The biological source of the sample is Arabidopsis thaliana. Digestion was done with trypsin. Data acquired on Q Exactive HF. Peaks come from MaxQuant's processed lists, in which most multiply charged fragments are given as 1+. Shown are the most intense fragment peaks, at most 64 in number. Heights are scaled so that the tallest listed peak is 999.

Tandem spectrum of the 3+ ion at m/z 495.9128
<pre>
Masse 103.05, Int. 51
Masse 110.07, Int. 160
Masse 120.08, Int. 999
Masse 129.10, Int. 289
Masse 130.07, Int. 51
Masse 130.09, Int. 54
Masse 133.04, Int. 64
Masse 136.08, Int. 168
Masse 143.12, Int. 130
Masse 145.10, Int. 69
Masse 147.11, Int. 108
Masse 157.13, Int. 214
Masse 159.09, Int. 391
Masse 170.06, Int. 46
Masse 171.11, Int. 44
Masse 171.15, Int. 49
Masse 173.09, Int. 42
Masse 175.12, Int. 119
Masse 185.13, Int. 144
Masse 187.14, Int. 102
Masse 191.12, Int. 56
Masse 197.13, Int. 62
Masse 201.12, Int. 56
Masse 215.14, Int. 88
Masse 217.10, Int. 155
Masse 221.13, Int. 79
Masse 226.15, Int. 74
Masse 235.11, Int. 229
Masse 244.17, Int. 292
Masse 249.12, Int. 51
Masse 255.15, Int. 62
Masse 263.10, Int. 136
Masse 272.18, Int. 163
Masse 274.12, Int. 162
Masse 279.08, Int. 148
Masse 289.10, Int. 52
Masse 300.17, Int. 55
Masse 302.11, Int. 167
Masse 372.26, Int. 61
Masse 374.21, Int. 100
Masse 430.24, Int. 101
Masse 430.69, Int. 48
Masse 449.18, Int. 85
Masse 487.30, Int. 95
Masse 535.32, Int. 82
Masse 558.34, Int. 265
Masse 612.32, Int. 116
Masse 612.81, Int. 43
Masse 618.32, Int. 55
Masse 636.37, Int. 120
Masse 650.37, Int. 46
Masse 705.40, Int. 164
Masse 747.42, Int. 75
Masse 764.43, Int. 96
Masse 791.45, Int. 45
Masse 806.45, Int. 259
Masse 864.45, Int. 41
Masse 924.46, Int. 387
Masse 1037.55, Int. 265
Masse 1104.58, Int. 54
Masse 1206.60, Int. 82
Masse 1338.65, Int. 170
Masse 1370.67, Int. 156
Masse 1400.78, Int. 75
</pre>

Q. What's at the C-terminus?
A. K = lysine.

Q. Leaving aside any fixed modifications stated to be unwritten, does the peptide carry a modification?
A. Modified: yes (carbamidomethylation on C5).

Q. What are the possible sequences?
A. FDWLC(+57.02)QTYKPK - 0.99

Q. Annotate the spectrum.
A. immonium F = 120.08; y1-H2O+ = 129.10; y1-NH3+ = 130.09; immonium C(cam) = 133.04; immonium Y = 136.08; y1+ = 147.11; immonium W = 159.09; y2-H2O+ = 226.15; a2+ = 235.11; y2+ = 244.17; b2+ = 263.10; WL-CO internal = 272.18; DW-CO internal = 274.12; C(+57.02)Q internal = 289.10; WL internal = 300.17; DW internal = 302.11; y3+ = 372.26; b3+ = 449.18; y4+ = 535.32; y9++ = 612.32; y5+ = 636.37; y6+ = 764.43; y7+ = 924.46; y8+ = 1037.55; y9-NH3+ = 1206.60; y10+ = 1338.65

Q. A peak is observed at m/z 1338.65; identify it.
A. mz=1338.65; ion=y10+; description=the last 10 residues (DWLCQTYKPK), charge 1+

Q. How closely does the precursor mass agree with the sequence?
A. We calculate m/z 495.9114, so the error is +2.9 ppm.